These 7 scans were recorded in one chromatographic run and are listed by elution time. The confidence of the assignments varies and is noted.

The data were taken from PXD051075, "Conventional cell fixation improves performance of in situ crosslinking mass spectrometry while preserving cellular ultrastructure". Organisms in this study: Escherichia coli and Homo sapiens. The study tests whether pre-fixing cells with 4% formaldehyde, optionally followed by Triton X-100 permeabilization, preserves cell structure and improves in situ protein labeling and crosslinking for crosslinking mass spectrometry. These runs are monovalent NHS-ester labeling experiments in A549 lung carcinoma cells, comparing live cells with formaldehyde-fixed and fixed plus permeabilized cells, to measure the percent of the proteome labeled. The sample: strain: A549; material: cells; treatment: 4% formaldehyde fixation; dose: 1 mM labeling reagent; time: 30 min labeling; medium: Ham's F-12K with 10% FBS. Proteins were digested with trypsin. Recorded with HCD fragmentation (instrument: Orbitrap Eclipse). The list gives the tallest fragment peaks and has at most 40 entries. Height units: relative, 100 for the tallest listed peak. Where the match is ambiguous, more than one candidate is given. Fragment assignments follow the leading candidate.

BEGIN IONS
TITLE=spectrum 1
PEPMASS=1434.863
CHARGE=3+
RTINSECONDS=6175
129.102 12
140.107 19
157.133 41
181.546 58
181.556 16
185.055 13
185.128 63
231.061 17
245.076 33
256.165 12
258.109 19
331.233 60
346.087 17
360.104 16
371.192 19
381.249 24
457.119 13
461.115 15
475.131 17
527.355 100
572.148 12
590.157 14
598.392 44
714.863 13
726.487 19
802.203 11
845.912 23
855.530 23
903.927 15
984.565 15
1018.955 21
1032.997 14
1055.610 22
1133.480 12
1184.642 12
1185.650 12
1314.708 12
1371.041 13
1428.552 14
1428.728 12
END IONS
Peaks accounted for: 331.233 -> y2, 527.355 -> y4, 598.392 -> y5, 726.487 -> y6, 855.530 -> y7, 984.565 -> y8, 1055.610 -> y9, 1184.642 -> y10, 1428.728 -> y12, 714.863 -> y12²⁺, 845.912 -> y14²⁺, 1133.480 -> y19²⁺, 185.128 -> b2, 256.165 -> b3, 371.192 -> b4, 129.102 -> y1-H2O, 157.133 -> a2, 231.061 -> int(DD), 245.076 -> int(DE), 258.109 -> int(AAD), 346.087 -> int(DDD), 360.104 -> int(DED), 381.249 -> int(PVK[Propionyl]), 461.115 -> int(DDDD), 475.131 -> int(DEDD), 1185.650 -> y10 M+1
Top candidate: LAADEDDDDDDEEDDDEDDDDDDFDDEEAEEKAPVK[Propionyl]K
Probability: 40%
Observed mass: 4301.567 Da

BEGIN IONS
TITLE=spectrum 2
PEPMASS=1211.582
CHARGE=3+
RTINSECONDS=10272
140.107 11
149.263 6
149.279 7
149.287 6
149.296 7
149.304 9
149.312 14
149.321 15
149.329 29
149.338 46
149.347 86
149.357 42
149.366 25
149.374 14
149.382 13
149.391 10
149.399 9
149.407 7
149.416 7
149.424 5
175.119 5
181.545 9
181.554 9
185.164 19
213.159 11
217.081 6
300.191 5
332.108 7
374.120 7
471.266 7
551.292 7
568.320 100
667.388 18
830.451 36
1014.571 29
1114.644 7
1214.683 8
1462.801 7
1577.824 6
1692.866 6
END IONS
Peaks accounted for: 175.119 -> y1, 471.266 -> y5, 568.320 -> y6, 667.388 -> y7, 830.451 -> y8, 1014.571 -> y9, 1214.683 -> y11, 1462.801 -> y13, 1577.824 -> y14, 213.159 -> b2, 300.191 -> b3, 551.292 -> y6-NH3, 185.164 -> a2, 332.108 -> int(SED), 374.120 -> int(EDE)
Top candidate: VLSEDEEDVDFDIIHNANDTFTVK[Propionyl]YVPPAAGR
Probability: 40%
Observed mass: 3631.724 Da

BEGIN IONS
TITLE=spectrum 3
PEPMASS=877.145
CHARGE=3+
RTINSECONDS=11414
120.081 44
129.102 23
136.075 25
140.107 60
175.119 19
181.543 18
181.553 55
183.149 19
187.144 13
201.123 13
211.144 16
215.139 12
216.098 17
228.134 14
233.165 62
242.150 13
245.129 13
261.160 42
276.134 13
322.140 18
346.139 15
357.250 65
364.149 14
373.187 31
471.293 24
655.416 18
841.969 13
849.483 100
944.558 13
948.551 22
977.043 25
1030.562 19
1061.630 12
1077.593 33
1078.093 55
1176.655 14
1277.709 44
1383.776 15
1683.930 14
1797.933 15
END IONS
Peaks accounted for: 357.250 -> y3, 471.293 -> y8²⁺, 1383.776 -> y12, 841.969 -> y15²⁺, 1077.593 -> y19²⁺, 261.160 -> b2, 129.102 -> y1-H2O, 233.165 -> a2, 373.187 -> int(QPF), 120.081 -> Imm-F, 1078.093 -> y19²⁺ M+1
Top candidate: FLSQPFQVAEVFTGHMGK[Propionyl]LVPLK
Probability: 35%
Observed mass: 2628.413 Da

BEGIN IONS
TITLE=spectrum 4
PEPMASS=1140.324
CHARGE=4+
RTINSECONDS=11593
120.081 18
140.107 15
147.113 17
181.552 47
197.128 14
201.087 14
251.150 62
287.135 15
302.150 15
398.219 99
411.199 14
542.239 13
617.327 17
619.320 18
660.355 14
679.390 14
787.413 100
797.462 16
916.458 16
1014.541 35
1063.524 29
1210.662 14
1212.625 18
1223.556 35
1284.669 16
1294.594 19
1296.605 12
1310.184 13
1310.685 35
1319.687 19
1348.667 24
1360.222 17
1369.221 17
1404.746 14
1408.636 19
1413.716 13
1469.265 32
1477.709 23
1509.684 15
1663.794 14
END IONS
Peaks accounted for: -
Top candidate: no confident match
Observed mass: 4557.267 Da

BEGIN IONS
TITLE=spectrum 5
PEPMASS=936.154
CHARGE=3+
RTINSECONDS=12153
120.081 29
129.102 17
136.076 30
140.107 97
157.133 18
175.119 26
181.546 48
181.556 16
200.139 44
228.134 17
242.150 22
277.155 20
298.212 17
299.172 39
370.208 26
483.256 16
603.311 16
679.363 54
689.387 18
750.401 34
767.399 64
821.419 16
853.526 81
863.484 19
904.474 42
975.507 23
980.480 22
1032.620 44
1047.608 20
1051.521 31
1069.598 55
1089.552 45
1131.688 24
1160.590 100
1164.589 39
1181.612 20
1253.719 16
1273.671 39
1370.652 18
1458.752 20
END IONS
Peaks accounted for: 175.119 -> y1, 603.311 -> y5, 904.474 -> y8, 975.507 -> y9, 1089.552 -> y10, 1160.590 -> y11, 1273.671 -> y12, 1458.752 -> y14, 242.150 -> b2, 299.172 -> b3, 483.256 -> b5, 1164.589 -> b12, 767.399 -> b15²⁺, 157.133 -> a1, 298.212 -> int(IK[Propionyl]), 370.208 -> int(K[Propionyl]NA)
Top candidate: K[Propionyl]GGPSPGDVEAIK[Propionyl]NAIANASTLAEVER
Probability: 65%
Lower-ranked matches: [Propionyl]-KGGPSPGDVEAIK[Propionyl]NAIANASTLAEVER (confidence 20%)
Same sequence; the site is what is uncertain.
Observed mass: 2805.440 Da

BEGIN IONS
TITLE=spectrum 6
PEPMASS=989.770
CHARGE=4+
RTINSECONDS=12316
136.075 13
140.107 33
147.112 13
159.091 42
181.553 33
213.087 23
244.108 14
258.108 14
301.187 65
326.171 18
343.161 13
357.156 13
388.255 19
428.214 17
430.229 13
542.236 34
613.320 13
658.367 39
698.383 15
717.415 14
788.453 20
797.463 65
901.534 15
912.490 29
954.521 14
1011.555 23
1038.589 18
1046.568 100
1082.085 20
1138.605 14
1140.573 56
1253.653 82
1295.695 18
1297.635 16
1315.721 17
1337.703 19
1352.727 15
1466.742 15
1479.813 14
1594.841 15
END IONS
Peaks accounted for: 147.112 -> y1, 388.255 -> y3, 717.415 -> y6, 788.453 -> y7, 901.534 -> y8, 301.187 -> y8³⁺, 1038.589 -> y9, 1295.695 -> y11, 1479.813 -> y13, 1594.841 -> y14, 954.521 -> y17²⁺, 1046.568 -> y19²⁺, 1082.085 -> y20²⁺, 428.214 -> b4, 1140.573 -> b11, 1253.653 -> b12, 213.087 -> int(PD), 258.108 -> int(EQ), 326.171 -> int(DIP), 343.161 -> int(APSS), 613.320 -> int(PSSLLD)
Top candidate: VAEQVGIDRGDIPDLSQAPSSLLDALEQHLASLEGK[Propionyl]K
Probability: 40%
Observed mass: 3955.051 Da

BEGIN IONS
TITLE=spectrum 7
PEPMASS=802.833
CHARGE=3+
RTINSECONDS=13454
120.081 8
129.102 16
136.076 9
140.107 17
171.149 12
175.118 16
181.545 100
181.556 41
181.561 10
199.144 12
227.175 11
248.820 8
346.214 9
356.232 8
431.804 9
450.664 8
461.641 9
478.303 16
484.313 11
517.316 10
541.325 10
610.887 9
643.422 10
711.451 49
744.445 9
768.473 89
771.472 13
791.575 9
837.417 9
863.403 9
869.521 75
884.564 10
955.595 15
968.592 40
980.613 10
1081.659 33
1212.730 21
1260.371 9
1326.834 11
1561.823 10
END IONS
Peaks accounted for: 175.118 -> y1, 711.451 -> y6, 356.232 -> y6²⁺, 768.473 -> y7, 869.521 -> y8, 968.592 -> y9, 1081.659 -> y10, 199.144 -> b2, 346.214 -> b3, 643.422 -> b5, 771.472 -> b6, 884.564 -> b7, 955.595 -> b8, 478.303 -> b8²⁺, 1212.730 -> b11, 541.325 -> b10-H2O²⁺, 171.149 -> a2, 227.175 -> int(LL), 120.081 -> Imm-F
Top candidate: VVFLK[Propionyl]QLASGLLLVTGPLVLNR
Probability: 85%
Observed mass: 2405.477 Da